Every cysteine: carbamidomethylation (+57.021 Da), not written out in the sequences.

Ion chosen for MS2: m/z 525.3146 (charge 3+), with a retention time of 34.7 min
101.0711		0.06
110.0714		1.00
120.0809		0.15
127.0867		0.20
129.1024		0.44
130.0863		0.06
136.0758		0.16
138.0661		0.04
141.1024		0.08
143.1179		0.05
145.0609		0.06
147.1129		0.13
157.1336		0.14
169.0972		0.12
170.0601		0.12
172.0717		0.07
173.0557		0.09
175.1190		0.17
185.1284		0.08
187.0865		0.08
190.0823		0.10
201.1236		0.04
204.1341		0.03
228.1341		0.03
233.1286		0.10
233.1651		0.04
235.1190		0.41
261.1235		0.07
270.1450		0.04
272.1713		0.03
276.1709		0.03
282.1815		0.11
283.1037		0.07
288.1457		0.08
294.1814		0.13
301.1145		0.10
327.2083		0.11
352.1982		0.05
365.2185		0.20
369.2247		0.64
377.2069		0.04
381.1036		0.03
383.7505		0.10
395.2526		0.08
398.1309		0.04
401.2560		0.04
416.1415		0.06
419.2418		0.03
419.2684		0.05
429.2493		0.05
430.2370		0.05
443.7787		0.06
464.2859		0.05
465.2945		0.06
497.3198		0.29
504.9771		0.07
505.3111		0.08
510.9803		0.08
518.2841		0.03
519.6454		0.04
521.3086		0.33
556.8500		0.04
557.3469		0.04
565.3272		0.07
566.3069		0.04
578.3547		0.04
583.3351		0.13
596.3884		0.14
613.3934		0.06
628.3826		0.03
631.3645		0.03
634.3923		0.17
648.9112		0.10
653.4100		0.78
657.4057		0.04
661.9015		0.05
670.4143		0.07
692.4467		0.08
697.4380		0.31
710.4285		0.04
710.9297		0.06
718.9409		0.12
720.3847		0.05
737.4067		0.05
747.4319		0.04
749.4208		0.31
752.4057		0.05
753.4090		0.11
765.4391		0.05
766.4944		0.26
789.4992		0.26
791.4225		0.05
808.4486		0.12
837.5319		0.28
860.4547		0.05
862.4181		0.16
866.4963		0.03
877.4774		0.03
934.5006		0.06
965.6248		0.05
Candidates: {"HPALFK[Carbamyl]AIGVKPPR": "55%", "[Carbamyl]-HPALFKAIGVKPPR": "45%"}
Protein match: Transitional endoplasmic reticulum ATPase (VCP, P55072); Location: 226-239; Organism: Homo sapiens
What each peak is for the leading candidate: {"imm(H)": 110.0714, "imm(F)": 120.0809, "int. PA-CO": 141.1024, "int. AL-CO": 157.1336, "int. PA": 169.0972, "y_1+": 175.1190, "int. AL": 185.1284, "b_2+": 235.1190, "y_2+": 272.1713, "int. PAL": 282.1815, "b_3-H2O+": 288.1457, "y_6++": 327.2083, "y_3-NH3+": 352.1982, "y_3+": 369.2247, "y_7++": 383.7505, "b_4+": 419.2418, "y_8++": 419.2684, "int. PALF": 429.2493, "y_4+": 497.3198, "parent-NH3+++": 519.6454, "b_5+": 566.3069, "y_10++": 578.3547, "y_5+": 596.3884, "y_6+": 653.4100, "y_12-NH3++": 661.9015, "y_12++": 670.4143, "y_13-NH3++": 710.4285, "y_13-NH3++ 13C": 710.9297, "y_13++": 718.9409, "b_6-NH3+": 720.3847, "b_6+": 737.4067, "y_7+": 766.4944, "b_7-NH3+": 791.4225, "b_7+": 808.4486, "y_8+": 837.5319}

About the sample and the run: Taxonomy: Homo sapiens. Experimental condition: clinical group: histologically normal; time: adult; material: CD4+ T cells; extract: SDS-PAGE gel protein fractionation; method: gel fractionation, LTQ Orbitrap Velos; fraction: 32. Enzymatic digestion was performed using trypsin. Fragmentation was done with HCD.